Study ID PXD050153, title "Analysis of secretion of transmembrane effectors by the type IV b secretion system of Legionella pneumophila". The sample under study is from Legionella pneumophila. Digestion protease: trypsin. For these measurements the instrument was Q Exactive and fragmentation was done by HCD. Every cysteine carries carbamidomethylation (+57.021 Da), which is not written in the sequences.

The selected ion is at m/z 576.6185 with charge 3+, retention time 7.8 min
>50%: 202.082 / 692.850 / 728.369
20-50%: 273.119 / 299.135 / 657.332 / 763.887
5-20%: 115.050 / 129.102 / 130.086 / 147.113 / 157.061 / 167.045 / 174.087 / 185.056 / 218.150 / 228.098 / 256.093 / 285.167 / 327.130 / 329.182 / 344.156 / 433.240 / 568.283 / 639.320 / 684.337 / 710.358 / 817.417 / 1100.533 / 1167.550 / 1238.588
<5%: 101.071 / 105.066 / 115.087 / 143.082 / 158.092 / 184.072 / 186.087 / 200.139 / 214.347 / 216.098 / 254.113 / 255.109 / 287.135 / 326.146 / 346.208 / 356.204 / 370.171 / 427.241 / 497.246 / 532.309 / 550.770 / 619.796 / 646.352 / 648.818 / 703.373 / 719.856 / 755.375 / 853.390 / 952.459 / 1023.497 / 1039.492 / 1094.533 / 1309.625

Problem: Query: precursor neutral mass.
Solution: Multiplying (m/z − 1.00728) by 3 gives a neutral mass of 1726.834 Da.

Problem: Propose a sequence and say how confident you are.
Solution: SNAAAGRPADNGNVSQAK
Confidence: 0.99
Not ruled out: none

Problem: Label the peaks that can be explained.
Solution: y(1)+ 147.113, y(2)+ 218.150, y(3)+ 346.208, y(4)+ 433.240, y(5)+ 532.309, y(6)+ 646.352, y(7)+ 703.373, y(8)+ 817.417, y(11)+ 1100.533, y(11)++ 550.770, y(13)++ 657.332, y(14)++ 692.850, y(15)++ 728.369, y(16)++ 763.887, b(2)+ 202.082, b(3)+ 273.119, b(4)+ 344.156, y(1)-H2O+ 129.102, y(1)-NH3+ 130.086, y(2)-H2O+ 200.139, y(3)-NH3+ 329.182, y(13)-NH3++ 648.818, y(14)-NH3++ 684.337, y(15)-NH3++ 719.856, y(16)-NH3++ 755.375, b(2)-H2O+ 184.072, b(2)-NH3+ 185.056, b(3)-H2O+ 255.109, b(3)-NH3+ 256.093, b(4)-H2O+ 326.146, b(4)-NH3+ 327.130, a(2)+ 174.087, int AA-CO 115.087, int AA 143.082, int NA-CO 158.092, int NA 186.087, int SQ 216.098, int AGR 285.167, int SQA 287.135, int AAGR 356.204, imm. Q 101.071

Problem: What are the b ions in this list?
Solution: b2, b3 and b4.

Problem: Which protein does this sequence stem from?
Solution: Transporter (JBJ86_07890, A0A128XDU8), residues 347 to 364 (not unique: other genes encoding it, 1).

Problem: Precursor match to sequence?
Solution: The deviation from the calculated m/z of 576.6188 is -0.6 ppm.

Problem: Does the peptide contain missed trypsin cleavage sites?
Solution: None.